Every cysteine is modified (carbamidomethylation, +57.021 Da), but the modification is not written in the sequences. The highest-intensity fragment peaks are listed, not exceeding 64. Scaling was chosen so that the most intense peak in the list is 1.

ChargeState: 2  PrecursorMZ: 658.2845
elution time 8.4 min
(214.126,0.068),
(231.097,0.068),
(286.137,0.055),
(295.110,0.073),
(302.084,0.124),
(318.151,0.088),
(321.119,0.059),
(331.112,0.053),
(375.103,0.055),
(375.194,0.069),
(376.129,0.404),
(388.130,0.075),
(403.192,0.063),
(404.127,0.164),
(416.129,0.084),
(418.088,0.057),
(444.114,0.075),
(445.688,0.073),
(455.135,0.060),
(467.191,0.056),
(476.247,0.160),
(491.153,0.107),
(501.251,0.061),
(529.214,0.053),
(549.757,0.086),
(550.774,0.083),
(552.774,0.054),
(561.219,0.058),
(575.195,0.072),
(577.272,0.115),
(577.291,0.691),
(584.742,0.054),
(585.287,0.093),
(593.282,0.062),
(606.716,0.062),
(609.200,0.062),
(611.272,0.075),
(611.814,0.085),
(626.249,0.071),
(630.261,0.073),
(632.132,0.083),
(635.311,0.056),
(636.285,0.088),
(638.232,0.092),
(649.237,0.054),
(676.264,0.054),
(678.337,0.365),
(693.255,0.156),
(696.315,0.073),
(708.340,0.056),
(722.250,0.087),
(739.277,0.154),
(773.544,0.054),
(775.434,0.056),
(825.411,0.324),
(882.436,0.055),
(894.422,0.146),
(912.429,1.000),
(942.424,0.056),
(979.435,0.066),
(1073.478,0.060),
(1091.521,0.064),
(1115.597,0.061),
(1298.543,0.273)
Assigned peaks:
375.194: y3 +EAR
476.247: y4 +T
376.129: b4
693.255: b7 +ETS
Peptide: AGSCETSFTEAR (very likely)
Modified residues: only the fixed ones; Molecular formula: C52H82N16O22S; Theoretical neutral mass: 1314.5510 Da; Mass error: +2.6 ppm; Matched intensity: 10%; Bond coverage: 4 of 11; Protein: Synapse differentiation-inducing gene protein 1-like (Syndig1l, Q3USQ7); Residues: 84-95; Species: Mus musculus; Measured neutral mass: 1314.554 Da; Stretches of unproven order: A1-C4, E5-S7, E10-R12

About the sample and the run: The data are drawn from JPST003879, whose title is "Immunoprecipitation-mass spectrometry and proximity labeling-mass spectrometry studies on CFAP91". The sample was prepared from Mus musculus. The digest was prepared with trypsin.